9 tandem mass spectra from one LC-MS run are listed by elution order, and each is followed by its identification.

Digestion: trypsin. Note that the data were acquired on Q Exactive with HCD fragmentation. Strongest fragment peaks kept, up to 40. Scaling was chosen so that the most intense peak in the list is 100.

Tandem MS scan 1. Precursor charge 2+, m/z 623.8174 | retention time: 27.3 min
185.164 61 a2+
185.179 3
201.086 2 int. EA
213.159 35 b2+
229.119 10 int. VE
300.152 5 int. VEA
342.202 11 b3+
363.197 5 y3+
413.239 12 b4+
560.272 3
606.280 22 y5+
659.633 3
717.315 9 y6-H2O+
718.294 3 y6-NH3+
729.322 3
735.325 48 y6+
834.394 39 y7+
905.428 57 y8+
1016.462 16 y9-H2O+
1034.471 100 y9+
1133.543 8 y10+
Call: IVEAVENESTR [99%]
Theoretical neutral mass: 1245.6201 Da
Bonds covered: 7 of 10
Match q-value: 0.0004

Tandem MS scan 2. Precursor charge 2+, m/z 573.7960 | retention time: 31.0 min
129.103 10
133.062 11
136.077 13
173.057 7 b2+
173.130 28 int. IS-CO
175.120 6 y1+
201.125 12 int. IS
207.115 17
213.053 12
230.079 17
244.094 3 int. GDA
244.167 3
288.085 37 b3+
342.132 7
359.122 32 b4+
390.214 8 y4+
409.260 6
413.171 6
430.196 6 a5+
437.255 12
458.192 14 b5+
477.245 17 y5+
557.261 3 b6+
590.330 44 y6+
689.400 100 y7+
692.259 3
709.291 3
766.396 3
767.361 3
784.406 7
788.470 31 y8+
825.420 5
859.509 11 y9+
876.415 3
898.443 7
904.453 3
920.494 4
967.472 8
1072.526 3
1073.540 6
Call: DGDAVVISSGAR [90%]
Theoretical neutral mass: 1145.5677 Da
Bonds covered: 8 of 11
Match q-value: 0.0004

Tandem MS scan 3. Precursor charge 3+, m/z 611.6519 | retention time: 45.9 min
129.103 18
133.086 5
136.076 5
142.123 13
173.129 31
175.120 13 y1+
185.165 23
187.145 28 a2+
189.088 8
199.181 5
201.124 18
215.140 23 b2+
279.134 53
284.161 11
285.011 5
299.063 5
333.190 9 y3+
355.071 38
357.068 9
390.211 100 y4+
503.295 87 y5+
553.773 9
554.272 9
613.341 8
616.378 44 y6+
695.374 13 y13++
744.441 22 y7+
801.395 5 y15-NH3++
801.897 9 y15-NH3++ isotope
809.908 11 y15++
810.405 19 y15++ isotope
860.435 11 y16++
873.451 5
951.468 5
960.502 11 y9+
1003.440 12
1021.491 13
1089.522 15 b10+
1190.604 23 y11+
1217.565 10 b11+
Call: LTNDAKTESEQLLGSAR [99%]
Theoretical neutral mass: 1831.9276 Da
Bonds covered: 11 of 16
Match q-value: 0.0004

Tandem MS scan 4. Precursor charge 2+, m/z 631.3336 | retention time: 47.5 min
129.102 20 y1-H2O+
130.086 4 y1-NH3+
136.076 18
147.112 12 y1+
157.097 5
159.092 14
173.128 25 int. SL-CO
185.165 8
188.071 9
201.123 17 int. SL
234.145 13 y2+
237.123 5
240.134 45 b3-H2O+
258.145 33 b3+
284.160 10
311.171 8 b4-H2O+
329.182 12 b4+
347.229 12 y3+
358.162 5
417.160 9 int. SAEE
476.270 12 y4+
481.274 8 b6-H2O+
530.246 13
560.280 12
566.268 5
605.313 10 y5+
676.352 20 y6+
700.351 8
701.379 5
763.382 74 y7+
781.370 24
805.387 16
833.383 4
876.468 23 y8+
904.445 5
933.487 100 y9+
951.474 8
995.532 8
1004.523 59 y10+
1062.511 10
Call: GSLAGLSAEEISK [99%]
Theoretical neutral mass: 1260.6561 Da
Bonds covered: 10 of 12
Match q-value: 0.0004

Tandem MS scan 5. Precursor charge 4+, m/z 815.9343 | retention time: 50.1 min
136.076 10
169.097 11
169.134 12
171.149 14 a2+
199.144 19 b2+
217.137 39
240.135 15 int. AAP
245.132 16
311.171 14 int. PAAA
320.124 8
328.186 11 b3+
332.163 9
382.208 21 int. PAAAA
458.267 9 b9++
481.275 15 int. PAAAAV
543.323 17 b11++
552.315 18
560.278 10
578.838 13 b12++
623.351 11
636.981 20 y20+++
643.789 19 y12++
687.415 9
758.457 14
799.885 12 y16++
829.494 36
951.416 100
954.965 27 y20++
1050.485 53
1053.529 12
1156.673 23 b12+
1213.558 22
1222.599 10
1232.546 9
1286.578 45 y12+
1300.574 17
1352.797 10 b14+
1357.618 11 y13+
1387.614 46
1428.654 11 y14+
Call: VVEPPKPAPVAAPVPAAAAVAAPQSGDTHM(ox)QAAK [90%]
Theoretical neutral mass: 3259.7023 Da
Bonds covered: 10 of 33
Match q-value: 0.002

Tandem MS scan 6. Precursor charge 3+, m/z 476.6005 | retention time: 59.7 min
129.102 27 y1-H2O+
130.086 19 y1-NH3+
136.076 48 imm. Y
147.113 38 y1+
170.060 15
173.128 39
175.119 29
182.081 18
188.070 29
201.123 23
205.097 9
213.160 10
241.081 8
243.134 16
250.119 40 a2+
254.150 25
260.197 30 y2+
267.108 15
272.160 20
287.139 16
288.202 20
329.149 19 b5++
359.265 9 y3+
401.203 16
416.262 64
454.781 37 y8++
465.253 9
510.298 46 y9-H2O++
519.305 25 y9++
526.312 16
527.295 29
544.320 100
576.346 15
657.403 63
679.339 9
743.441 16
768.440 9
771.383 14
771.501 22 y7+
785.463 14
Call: NYIEHADLLVIK [99%]
Theoretical neutral mass: 1426.7820 Da
Bonds covered: 6 of 11
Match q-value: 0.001

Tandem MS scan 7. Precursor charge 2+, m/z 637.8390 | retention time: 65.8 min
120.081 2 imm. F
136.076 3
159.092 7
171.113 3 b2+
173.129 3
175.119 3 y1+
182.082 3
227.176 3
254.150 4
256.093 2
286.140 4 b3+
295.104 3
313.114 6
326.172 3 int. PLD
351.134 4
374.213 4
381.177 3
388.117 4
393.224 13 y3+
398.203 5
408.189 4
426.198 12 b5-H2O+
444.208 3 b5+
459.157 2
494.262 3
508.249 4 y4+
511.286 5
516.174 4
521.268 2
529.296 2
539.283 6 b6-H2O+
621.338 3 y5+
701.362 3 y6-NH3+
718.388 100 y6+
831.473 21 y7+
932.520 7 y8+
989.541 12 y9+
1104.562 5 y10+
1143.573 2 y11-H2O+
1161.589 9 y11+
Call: LGDGTLPLDAFR [99%]
Theoretical neutral mass: 1273.6667 Da
Bonds covered: 10 of 11
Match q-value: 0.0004

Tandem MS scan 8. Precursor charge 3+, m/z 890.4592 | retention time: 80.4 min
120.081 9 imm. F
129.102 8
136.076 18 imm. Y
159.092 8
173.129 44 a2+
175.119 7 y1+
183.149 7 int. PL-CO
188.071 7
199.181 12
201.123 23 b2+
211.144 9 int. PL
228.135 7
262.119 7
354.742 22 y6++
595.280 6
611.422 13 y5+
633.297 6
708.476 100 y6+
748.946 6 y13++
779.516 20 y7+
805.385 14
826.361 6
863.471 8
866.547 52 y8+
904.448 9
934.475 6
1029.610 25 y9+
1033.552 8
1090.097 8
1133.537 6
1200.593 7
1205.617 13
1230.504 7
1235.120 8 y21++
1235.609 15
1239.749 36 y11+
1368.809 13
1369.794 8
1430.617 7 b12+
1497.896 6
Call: SIADSMYEEFKEPLYSAPPLLLR [90%]
Theoretical neutral mass: 2668.3458 Da
Bonds covered: 9 of 22
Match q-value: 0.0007

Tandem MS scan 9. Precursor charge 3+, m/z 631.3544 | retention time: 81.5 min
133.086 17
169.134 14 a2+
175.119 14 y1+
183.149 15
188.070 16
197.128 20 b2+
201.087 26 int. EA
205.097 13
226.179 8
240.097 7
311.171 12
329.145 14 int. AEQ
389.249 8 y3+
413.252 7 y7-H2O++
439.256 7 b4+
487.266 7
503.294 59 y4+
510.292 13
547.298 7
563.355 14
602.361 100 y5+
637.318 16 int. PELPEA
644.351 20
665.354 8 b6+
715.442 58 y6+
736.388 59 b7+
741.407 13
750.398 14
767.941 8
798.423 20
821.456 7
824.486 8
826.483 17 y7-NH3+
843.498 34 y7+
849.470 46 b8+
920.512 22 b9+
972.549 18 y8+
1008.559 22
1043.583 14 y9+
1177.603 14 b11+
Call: VPELPEAIAEQLVNTIR [99%]
Theoretical neutral mass: 1891.0415 Da
Bonds covered: 12 of 16
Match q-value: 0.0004